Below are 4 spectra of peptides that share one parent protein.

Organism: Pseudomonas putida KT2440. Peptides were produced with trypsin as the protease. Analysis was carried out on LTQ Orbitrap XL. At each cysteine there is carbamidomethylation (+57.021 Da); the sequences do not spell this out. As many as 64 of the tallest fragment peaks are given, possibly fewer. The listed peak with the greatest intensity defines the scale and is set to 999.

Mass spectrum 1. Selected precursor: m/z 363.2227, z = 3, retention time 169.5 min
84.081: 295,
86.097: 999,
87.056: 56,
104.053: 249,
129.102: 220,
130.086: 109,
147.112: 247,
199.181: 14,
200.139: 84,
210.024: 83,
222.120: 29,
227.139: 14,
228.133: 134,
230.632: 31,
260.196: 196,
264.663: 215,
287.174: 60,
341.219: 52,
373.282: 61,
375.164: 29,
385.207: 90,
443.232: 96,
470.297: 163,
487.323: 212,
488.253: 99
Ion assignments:
147.112  y1 +K
260.196  y2 +L
373.282  y3 +L
487.323  y4 +N
488.253  b4
129.102  y1-H2O
130.086  y1-NH3
470.297  y4-NH3
200.139  int(LN-CO)
228.133  int(LN)
341.219  int(LLN)
84.081  immonium K-NH3
86.097  immonium L/I
87.056  immonium N
104.053  immonium M
Leading candidate: MKDLLNLLK
Chance of being right: 0.99
Runners-up: none

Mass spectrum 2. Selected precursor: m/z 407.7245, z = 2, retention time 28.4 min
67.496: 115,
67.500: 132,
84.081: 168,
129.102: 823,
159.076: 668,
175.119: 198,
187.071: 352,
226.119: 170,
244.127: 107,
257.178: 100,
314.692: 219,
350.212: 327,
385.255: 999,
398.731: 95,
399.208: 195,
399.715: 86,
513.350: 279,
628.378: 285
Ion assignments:
175.119  y1 +R
385.255  y3 +PL
513.350  y4 +K
257.178  y4^2
628.378  y5 +D
314.692  y5^2
350.212  y6^2 +A
187.071  b2 +DA
159.076  a2
399.208  parent-NH3^2
244.127  int(DK)
84.081  immonium K-NH3
Leading candidate: DADKPLR
Chance of being right: 0.99
Runners-up: none

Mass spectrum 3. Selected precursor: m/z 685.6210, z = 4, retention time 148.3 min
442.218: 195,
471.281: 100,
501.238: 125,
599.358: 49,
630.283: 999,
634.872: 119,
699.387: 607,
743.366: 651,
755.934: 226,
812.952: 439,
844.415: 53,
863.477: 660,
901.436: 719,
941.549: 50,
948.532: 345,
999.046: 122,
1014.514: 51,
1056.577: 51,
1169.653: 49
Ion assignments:
599.358  y6
941.549  y9 +VKD
471.281  y9^2
1056.577  y10 +D
1169.653  y11 +L
634.872  y12^2 +V
699.387  y13^2 +E
755.934  y14^2 +I
812.952  y15^2 +N
863.477  y16^2 +T
948.532  y18^2 +GL
999.046  y19^2 +T
501.238  b4
630.283  b5 +E
743.366  b6 +L
844.415  b7 +T
901.436  b8 +G
1014.514  b9 +L
442.218  b8-H2O^2
Leading candidate: RQTDELTGLTNIEVLDVKDRPAAGK
Chance of being right: 0.99
Runners-up: none

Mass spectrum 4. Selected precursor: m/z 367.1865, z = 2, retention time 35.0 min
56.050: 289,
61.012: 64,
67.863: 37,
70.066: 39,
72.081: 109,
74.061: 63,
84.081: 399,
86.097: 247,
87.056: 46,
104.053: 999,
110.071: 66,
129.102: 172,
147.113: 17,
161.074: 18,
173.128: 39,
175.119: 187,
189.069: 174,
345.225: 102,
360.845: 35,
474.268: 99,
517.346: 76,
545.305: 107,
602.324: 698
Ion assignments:
175.119  y1 +R
345.225  y3 +AV
474.268  y4 +E
545.305  y5 +A
602.324  y6 +G
189.069  b2 +MG
161.074  a2
72.081  immonium V
104.053  immonium M
Leading candidate: MGAEAVR
Chance of being right: 0.99
Runners-up: none

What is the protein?
DNA-directed RNA polymerase subunit beta' (rpoC, Q88QP1).

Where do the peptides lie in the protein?
MKDLLNLLK (1-9), MGAEAVR (180-186), RQTDELTGLTNIEVLDVKDRPAAGK (1048-1072), DADKPLR (1374-1380).

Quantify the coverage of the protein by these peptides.
The peptides include 48 of the 1399 residues of the protein (3%).